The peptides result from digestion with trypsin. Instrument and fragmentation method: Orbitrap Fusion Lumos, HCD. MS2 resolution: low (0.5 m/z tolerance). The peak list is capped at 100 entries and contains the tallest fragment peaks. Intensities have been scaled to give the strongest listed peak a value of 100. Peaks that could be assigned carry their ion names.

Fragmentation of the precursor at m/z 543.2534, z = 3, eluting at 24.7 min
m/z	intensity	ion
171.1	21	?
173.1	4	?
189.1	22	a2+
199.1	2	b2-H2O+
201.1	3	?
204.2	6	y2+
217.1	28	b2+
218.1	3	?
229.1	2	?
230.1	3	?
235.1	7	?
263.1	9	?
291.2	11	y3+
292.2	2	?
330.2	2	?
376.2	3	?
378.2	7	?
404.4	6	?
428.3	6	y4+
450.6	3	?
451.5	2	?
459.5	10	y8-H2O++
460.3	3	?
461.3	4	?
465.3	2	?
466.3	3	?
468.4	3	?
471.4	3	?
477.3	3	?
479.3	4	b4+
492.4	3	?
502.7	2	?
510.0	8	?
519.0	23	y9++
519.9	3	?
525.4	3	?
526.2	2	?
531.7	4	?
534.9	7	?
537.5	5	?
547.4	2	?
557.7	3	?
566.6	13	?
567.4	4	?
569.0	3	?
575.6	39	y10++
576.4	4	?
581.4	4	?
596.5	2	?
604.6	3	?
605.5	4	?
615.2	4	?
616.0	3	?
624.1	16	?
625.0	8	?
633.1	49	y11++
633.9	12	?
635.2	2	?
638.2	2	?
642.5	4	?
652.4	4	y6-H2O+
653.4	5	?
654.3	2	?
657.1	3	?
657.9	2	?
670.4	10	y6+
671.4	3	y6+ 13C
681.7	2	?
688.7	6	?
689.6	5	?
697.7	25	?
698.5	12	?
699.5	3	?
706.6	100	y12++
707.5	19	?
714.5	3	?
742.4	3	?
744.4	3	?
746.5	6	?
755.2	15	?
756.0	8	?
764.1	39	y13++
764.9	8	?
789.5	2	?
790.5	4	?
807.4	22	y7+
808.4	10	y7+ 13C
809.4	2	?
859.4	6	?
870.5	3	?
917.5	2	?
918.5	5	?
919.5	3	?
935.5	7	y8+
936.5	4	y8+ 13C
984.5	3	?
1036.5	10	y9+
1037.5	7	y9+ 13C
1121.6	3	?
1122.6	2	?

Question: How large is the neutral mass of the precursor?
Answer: 1626.738 Da, i.e. (m/z − 1.00728) × 3.

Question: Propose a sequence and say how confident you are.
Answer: TDFDLTQHQNHSGK (0.99)

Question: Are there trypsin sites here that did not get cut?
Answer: Missed sites: 0.

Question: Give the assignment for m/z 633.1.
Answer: m/z 633.1 represents y11++, namely the last 11 residues (DLTQHQNHSGK), charge 2+.

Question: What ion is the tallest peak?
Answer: m/z: 706.6 | Ion: y12++ | Description: the last 12 residues (FDLTQHQNHSGK), charge 2+

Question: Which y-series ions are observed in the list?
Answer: y2, y3, y4, y6, y7, y8, y9, y10, y11, y12 and y13.